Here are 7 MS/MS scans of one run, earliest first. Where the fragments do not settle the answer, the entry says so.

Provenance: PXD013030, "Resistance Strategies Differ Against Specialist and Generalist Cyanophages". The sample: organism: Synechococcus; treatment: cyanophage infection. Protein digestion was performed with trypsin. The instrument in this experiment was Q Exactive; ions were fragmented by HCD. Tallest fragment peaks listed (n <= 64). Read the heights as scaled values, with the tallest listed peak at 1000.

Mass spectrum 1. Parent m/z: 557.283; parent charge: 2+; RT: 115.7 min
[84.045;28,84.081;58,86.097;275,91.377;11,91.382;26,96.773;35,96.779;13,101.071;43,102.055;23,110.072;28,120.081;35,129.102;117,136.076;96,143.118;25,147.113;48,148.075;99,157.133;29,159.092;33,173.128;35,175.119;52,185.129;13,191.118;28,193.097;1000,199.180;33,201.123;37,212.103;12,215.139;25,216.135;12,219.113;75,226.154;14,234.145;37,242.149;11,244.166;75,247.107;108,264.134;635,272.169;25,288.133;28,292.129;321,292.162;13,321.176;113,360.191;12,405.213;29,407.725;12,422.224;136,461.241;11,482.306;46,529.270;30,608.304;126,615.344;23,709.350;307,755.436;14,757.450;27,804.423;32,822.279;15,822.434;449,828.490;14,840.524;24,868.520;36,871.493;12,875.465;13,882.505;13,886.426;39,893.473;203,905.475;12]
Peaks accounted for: 147.113 (y1 +K), 234.145 (y2 +S), 321.176 (y3 +S), 422.224 (y4 +T), 608.304 (y5 +W), 709.350 (y6 +T), 822.434 (y7 +I), 893.473 (y8 +A), 292.129 (b2 +[Carbamidomethyl]-YA), 405.213 (b3 +I), 129.102 (y1-H2O), 216.135 (y2-H2O), 804.423 (y7-H2O), 875.465 (y8-H2O), 193.097 (a1), 264.134 (a2), 157.133 (int AI-CO), 185.129 (int AI), 215.139 (int IT), 288.133 (int TW), 84.081 (imm. K-NH3), 86.097 (imm. L/I), 136.076 (imm. Y), 159.092 (imm. W)
Ranking:
1. [Carbamidomethyl]-YAITWTSSK	0.80
2. anything else	0.20

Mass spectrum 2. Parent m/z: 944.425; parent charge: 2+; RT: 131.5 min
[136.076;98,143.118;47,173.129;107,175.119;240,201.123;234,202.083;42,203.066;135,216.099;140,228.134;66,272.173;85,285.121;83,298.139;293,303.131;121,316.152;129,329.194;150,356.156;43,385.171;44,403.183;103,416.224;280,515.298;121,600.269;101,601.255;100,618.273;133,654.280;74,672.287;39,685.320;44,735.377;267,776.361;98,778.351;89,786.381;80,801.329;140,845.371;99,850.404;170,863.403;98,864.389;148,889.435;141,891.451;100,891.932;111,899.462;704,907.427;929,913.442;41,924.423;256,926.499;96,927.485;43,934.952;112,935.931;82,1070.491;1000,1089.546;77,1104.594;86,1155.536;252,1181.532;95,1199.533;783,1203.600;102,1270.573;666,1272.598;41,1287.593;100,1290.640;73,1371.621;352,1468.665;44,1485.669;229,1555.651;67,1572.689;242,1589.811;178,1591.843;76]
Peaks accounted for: 175.119 (y1 +R), 272.173 (y2 +P), 329.194 (y3 +G), 416.224 (y4 +S), 515.298 (y5 +V), 850.404 (y7 +D[Carbamidomethyl]Y), 907.427 (y8 +G), 1070.491 (y9 +Y), 1199.533 (y10 +E), 600.269 (y10++), 1270.573 (y11 +A), 1371.621 (y12 +T), 1485.669 (y13 +N), 1572.689 (y14 +S), 203.066 (b2 +DS), 316.152 (b3 +I), 403.183 (b4 +S), 618.273 (b6 +NT), 1181.532 (y10-H2O), 1555.651 (y14-NH3), 298.139 (b3-H2O), 385.171 (b4-H2O), 672.287 (b7-NH3), 801.329 (b8-NH3), 173.129 (int SI-CO), 201.123 (int SI), 202.083 (int SN), 216.099 (int NT), 285.121 (int SNT-H2O), 303.131 (int SNT), 136.076 (imm. Y)
Ranking:
1. DSISNTAEYGD[Carbamidomethyl]YVSGPR	0.30
2. anything else	0.70

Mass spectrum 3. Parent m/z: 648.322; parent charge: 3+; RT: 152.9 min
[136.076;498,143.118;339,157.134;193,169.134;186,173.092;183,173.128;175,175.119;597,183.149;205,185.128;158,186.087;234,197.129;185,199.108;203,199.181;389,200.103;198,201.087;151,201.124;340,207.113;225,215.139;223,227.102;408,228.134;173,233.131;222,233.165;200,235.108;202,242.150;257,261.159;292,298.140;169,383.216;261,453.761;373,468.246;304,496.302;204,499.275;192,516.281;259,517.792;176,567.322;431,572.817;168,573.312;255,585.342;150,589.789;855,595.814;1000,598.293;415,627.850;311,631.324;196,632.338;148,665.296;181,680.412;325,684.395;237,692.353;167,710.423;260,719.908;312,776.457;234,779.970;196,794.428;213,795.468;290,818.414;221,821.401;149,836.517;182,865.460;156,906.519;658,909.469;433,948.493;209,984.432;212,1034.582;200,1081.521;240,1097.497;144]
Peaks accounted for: 175.119 (y1 +R), 692.353 (y6), 821.401 (y7 +E), 1081.521 (y9 +PY), 589.789 (y10++ +P), 665.296 (b5), 197.129 (b2-CH4SO), 233.131 (a2), 136.076 (imm. Y)
Ranking:
1. M[Oxidation]LEQFVPPYESTVTER with an M+1 precursor	0.45
2. anything else	0.55

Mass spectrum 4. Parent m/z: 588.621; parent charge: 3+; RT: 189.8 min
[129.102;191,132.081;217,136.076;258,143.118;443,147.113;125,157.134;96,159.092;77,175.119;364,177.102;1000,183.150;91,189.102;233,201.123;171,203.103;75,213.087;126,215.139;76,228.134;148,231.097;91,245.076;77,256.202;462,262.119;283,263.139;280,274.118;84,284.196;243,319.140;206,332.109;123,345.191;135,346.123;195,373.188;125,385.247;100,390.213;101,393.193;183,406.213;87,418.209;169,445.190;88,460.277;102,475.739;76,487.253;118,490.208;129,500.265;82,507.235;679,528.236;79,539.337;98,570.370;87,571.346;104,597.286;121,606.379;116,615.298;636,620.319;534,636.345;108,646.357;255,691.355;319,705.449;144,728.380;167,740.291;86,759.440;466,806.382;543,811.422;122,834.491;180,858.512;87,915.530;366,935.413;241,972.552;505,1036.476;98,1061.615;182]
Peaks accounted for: 175.119 (y1 +R), 393.193 (y3 +SM), 507.235 (y4 +N), 620.319 (y5 +L), 691.355 (y6 +A), 806.382 (y7 +D), 935.413 (y8 +E), 1036.476 (y9 +T), 284.196 (b2 +[Carbamidomethyl]-LL), 385.247 (b3 +T), 500.265 (b4 +D), 615.298 (b5 +D), 728.380 (b6 +I), 490.208 (y4-NH3), 597.286 (b5-H2O), 811.422 (b7-H2O), 143.118 (a1), 256.202 (a2), 203.103 (int TE-CO), 213.087 (int TE-H2O), 215.139 (int LT), 228.134 (int LN), 231.097 (int TE), 245.076 (int ED), 332.109 (int TDD), 346.123 (int TED), 445.190 (int LTDD)
Ranking:
1. [Carbamidomethyl]-LLTDDITEDALNSMR	0.70
2. anything else	0.30

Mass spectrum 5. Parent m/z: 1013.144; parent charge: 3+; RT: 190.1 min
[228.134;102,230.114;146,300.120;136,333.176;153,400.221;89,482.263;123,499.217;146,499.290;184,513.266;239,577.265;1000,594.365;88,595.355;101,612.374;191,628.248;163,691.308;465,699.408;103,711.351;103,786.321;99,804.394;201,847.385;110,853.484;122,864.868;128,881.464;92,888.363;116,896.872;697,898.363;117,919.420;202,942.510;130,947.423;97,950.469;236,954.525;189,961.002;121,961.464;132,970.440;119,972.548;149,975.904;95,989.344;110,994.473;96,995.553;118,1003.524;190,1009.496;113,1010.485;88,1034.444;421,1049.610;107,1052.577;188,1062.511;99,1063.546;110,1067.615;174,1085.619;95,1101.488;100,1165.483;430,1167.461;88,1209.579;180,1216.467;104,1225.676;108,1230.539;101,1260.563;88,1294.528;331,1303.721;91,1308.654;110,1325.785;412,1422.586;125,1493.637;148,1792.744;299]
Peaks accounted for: 919.420 (y8), 1034.444 (y9 +D), 1165.483 (y10 +M), 1294.528 (y11 +E), 1422.586 (y12 +Q), 1493.637 (y13 +A), 1792.744 (y16 +PSD), 896.872 (y16++), 947.423 (y17++ +T), 975.904 (y18++ +G), 400.221 (b4), 499.290 (b5 +V), 612.374 (b6 +L), 699.408 (b7 +S), 972.548 (b10 +TAT), 1085.619 (b11 +L), 888.363 (y16-NH3++), 1260.563 (y24-NH3++), 482.263 (b5-NH3), 594.365 (b6-H2O), 595.355 (b6-NH3), 853.484 (b9-H2O), 954.525 (b10-H2O), 1067.615 (b11-H2O), 1225.676 (b13-H2O), 228.134 (int QV), 230.114 (int TQ), 300.120 (int PSD)
Ranking:
1. GLTQVLSTATLGTPSDAQEMDDLNP[Oxidation]STEK with an M+2 precursor	0.85
2. anything else	0.15

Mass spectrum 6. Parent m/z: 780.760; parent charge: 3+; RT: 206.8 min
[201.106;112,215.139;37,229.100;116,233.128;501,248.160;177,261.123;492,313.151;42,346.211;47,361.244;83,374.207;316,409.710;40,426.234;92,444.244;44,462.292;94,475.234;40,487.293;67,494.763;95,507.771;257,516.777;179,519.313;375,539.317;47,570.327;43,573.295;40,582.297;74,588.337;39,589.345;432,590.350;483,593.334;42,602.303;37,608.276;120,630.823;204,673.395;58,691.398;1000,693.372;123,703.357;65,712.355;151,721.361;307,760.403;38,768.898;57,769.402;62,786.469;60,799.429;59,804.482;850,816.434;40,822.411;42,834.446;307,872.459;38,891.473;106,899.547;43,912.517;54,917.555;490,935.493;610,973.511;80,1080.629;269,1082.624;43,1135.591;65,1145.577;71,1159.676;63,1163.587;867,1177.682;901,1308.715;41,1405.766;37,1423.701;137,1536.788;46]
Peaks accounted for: no assignments
Ranking: none found

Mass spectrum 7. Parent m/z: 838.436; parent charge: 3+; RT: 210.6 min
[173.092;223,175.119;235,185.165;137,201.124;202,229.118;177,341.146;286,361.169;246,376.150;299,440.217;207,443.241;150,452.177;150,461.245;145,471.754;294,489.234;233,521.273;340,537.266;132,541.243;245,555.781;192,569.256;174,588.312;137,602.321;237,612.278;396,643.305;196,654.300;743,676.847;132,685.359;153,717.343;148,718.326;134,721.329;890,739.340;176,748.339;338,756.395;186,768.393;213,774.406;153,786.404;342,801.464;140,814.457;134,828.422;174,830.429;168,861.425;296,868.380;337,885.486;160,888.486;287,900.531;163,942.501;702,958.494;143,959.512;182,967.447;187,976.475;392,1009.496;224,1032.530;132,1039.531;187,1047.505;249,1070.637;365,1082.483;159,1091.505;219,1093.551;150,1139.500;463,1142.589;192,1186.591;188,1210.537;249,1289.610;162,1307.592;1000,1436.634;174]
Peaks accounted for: 175.119 (y1 +R), 588.312 (y5), 748.339 (y6 +C[Carbamidomethyl]), 861.425 (y7 +L), 1047.505 (y8 +W), 828.422 (b7), 555.781 (b10++ +PNA), 676.847 (b12++ +LE), 1142.589 (y9-H2O)
Ranking:
1. IRQDISDPNALELWLC[Carbamidomethyl]GDQIR with an M+1 precursor	0.90